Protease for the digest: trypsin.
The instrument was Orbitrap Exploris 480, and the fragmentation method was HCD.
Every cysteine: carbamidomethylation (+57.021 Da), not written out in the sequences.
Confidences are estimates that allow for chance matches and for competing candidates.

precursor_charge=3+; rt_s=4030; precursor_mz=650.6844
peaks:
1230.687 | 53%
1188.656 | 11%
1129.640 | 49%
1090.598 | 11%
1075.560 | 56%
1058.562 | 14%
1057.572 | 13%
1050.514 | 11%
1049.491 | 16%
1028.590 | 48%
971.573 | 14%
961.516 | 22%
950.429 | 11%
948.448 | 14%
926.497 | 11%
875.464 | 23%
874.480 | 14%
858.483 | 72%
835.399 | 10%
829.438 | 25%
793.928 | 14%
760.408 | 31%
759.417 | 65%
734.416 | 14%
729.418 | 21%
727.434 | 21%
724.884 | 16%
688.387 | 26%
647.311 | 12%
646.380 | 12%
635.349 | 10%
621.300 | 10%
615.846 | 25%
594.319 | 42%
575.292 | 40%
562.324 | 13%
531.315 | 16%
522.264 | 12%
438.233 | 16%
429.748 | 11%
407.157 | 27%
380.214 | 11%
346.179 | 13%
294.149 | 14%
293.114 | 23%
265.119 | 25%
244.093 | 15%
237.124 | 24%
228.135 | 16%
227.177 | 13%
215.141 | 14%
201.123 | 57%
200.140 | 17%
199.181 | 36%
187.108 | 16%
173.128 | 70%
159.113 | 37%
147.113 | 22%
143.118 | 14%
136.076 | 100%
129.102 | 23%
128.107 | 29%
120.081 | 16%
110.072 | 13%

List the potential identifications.
VTYENLTTGIVAIHSGFK 0.99

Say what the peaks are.
110.072  imm H
120.081  imm F
129.102  y1-H2O
136.076  imm Y
147.113  y1
173.128  a2
200.140  int(NL-CO)
201.123  b2
215.141  int(LT)
228.135  int(NL)
237.124  int(TY-CO)
244.093  int(EN)
265.119  int(TY)
293.114  int(YE)
346.179  b3-H2O
380.214  y7++
407.157  int(YEN)
429.748  y8++
438.233  y4
575.292  y5
615.846  y12++
688.387  y6
729.418  y14++
759.417  y7
793.928  y15++
858.483  y8
875.464  y16++
971.573  y9
1028.590  y10
1129.640  y11
1230.687  y12

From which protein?
2-methoxy-6-polyprenyl-1,4-benzoquinol methylase, mitochondrial (Coq5, Q9CXI0), residues 309 to 326.

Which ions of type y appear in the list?
y1, y4, y5, y6, y7, y8, y9, y10, y11, y12, y14, y15 and y16.

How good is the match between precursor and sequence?
Expected m/z 650.6826; deviation +2.8 ppm.